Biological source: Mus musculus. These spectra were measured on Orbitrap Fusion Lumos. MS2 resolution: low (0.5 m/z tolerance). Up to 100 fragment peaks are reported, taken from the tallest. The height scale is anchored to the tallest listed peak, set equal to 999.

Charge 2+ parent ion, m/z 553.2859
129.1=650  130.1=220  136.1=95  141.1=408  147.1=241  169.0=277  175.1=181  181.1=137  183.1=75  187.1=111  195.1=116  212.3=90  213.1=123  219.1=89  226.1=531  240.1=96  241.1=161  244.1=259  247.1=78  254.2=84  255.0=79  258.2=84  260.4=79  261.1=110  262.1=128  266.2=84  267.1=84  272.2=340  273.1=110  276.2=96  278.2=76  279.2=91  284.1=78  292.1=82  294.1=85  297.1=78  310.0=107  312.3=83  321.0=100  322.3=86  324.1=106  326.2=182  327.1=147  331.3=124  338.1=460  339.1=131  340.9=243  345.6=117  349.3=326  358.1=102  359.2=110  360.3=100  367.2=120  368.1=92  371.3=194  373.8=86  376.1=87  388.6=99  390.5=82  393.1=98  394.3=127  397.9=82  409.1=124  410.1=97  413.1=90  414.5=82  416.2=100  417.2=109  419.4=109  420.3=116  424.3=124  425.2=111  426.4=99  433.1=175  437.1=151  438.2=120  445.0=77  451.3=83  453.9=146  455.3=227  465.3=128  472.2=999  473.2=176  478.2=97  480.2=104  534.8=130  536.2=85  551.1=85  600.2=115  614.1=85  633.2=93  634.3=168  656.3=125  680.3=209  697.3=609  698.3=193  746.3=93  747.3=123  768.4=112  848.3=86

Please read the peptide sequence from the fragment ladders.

Converting the precursor at m/z 553.2859 (2+) to neutral mass gives 1104.557 Da.

The y series goes from the C-terminus, and its starting value is water plus a proton (19.018):
y1 147.1: +128.1 = K/Q
y2 261.1: +114.0 = N
y4 472.2: +211.1 = a gap, perhaps N + P
y5 600.2: +128.0 = K/Q
y6 697.3: +97.1 = P
y7 768.4: +71.1 = A
Delta mass, final y ion to intact peptide (MH+): 337.2 = a gap of unknown composition

b ions in order from the N-terminus, measured from a proton (1.007):
b2 241.1: +240.1 = a gap, perhaps C + H
b3 338.1: +97.0 = P
b4 409.1: +71.0 = A
b6 634.3: +225.2 = a gap, perhaps K/Q + P

So far the sequence reads {240.1}PAP(K/Q){211.1}N(K/Q), with masses in place of the unread parts.

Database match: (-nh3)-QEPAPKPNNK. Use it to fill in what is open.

(-nh3)-QE weighs 240.075, for the gap of 240.1.
PN weighs 211.096, for the gap of 211.1.
Calculated mass 1104.556 Da; observed 1104.557 Da.

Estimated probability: 0.99
Labelled peaks: 129.1 = y1-H2O, 147.1 = y1, 213.1 = a2, 241.1 = b2, 244.1 = y2-NH3, 261.1 = y2, 310.0 = a3, 321.0 = b3-NH3, 338.1 = b3, 349.3 = y6 2+, 358.1 = y3-NH3, 409.1 = b4, 472.2 = y4, 473.2 = y4 iso1, 600.2 = y5, 634.3 = b6, 697.3 = y6, 698.3 = y6 iso1, 768.4 = y7